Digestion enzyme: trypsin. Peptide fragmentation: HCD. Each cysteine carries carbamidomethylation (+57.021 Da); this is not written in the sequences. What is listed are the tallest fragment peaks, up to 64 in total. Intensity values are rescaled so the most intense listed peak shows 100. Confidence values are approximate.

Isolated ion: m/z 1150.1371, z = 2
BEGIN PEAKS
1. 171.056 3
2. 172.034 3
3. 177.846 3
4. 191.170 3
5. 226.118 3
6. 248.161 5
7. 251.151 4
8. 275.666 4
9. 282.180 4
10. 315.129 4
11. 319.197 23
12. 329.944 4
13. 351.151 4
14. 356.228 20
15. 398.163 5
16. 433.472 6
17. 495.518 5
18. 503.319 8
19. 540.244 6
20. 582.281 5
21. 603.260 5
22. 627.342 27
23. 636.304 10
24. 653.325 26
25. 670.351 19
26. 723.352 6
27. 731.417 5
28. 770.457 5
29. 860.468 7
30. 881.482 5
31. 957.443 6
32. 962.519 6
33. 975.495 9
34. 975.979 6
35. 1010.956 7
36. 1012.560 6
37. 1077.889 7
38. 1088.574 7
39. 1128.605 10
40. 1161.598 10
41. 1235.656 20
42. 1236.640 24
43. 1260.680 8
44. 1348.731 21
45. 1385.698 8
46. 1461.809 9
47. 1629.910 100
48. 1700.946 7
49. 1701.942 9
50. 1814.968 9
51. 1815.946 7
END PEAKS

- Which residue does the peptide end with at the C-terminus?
  Lysine, i.e. K.

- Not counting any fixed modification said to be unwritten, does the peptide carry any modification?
  Yes. To be listed: carbamylation on the N-terminus.

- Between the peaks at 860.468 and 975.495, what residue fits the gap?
  Spacing 115.027 -> aspartate (D), residue mass 115.027.

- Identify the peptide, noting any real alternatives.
  [Carbamyl]-LAKENAPAIIFIDEIDAIATK
Probability correct: 99%

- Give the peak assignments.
  248.161 is y2; 282.180 is int(PAI); 315.129 is int(ENA); 319.197 is y3; 356.228 is b3; 503.319 is y5; 582.281 is b5-17; 653.325 is b6-17; 670.351 is b6; 731.417 is y7; 860.468 is y8; 975.495 is y9; 1088.574 is y10; 1235.656 is y11; 1348.731 is y12; 1461.809 is y13; 1629.910 is y15; 1700.946 is y16; 1701.942 is y16 isotope; 1814.968 is y17

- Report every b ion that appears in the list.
  b3 and b6.

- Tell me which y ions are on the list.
  y2, y3, y5, y7, y8, y9, y10, y11, y12, y13, y15, y16 and y17.